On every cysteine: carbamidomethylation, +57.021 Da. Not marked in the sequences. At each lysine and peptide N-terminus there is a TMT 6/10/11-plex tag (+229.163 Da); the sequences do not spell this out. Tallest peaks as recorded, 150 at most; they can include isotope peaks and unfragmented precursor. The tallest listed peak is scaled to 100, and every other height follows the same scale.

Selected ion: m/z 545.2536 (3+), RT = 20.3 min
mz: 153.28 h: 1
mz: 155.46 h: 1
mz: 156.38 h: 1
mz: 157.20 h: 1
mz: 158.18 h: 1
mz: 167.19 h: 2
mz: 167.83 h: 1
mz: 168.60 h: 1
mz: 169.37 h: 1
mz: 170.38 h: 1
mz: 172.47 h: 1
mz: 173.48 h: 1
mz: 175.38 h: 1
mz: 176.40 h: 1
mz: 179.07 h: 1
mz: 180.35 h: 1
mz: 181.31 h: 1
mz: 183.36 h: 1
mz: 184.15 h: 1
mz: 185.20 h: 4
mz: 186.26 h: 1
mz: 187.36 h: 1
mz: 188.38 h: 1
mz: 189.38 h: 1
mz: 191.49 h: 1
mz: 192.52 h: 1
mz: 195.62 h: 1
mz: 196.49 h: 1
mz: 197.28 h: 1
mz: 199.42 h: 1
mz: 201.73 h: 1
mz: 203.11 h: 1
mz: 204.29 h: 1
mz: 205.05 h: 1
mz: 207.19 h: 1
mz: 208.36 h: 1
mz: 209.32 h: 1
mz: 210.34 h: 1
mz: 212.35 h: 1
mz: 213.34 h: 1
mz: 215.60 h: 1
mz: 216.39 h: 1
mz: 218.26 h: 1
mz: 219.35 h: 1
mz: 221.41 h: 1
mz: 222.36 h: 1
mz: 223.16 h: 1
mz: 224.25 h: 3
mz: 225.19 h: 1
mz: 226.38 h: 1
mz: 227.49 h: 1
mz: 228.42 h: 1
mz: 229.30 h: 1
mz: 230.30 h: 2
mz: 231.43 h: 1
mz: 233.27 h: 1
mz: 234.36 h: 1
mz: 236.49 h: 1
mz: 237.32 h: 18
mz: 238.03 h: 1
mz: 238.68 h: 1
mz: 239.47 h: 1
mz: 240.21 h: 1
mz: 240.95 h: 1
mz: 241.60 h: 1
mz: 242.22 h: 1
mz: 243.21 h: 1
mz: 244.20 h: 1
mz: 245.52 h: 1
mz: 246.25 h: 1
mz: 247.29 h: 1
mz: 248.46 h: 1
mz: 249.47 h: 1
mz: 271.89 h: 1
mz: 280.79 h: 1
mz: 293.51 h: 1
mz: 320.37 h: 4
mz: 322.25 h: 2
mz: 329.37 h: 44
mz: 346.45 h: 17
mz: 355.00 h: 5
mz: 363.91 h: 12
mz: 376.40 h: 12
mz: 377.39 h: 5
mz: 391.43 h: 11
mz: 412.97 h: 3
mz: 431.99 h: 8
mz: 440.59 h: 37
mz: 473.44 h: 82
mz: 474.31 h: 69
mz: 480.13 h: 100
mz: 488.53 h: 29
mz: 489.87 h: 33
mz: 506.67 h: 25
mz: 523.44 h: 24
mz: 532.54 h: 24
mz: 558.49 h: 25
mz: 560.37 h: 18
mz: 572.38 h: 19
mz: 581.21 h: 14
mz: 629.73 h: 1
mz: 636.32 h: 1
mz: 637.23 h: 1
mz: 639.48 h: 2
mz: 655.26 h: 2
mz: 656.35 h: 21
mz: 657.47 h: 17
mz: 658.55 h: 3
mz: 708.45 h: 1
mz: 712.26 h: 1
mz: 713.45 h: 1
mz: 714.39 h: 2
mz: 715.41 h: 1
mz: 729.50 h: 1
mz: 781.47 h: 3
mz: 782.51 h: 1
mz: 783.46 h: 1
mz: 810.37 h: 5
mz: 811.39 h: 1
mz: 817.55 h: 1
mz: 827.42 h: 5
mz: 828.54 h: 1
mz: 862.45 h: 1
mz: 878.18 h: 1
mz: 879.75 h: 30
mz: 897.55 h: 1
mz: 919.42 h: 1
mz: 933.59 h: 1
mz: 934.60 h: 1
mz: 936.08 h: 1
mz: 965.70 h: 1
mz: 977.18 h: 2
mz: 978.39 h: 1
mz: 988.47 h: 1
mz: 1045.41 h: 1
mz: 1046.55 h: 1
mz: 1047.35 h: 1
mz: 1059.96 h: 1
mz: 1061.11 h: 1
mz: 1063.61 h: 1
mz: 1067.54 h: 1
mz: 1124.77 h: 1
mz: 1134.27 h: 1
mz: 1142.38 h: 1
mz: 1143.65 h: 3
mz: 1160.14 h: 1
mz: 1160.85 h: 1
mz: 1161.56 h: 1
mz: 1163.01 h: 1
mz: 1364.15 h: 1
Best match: MS(+79.97)QPGS(+79.97)PSPK (confident, 99%)
Modifications: phosphorylation on S2 and phosphorylation on S6 | Monoisotopic mass: 1632.7390 Da | Error: +0.0 ppm | Bonds covered: 6 of 9 | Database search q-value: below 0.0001
Peak labels:
ion	m/z
y2^2	237.32
y4^2	329.37
y5-H3PO4^2	363.91
y1	376.40
y1 isotope	377.39
y5^2	412.97
y2	473.44
b6-H2O^2	480.13
y7^2	489.87
b8-H3PO4^2	532.54
b3-H3PO4	558.49
y3	560.37
b8-H2O^2	572.38
b8^2 or b9-H3PO4^2	581.21
b3	656.35
y4	657.47
y4 isotope	658.55
b5	810.37
b5 isotope	811.39

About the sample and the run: The sample was prepared from Homo sapiens. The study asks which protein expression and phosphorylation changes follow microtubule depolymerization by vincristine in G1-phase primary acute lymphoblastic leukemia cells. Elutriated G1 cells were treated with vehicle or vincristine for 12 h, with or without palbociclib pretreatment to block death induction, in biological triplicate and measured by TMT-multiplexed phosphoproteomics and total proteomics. Conditions of this sample: strain: ALL-5 primary acute lymphoblastic leukemia cells; material: cells (G1 phase, elutriated); health: acute lymphoblastic leukemia; medium: Iscove's Modified Dulbecco's Medium with supplements; extract: phosphopeptide enriched (TiO2 and Fe-NTA). The peptides come from proteins digested with trypsin. The mass spectrometer used for acquisition was Orbitrap Fusion Lumos. Fragments were measured at unit resolution, so match them within 0.5 m/z.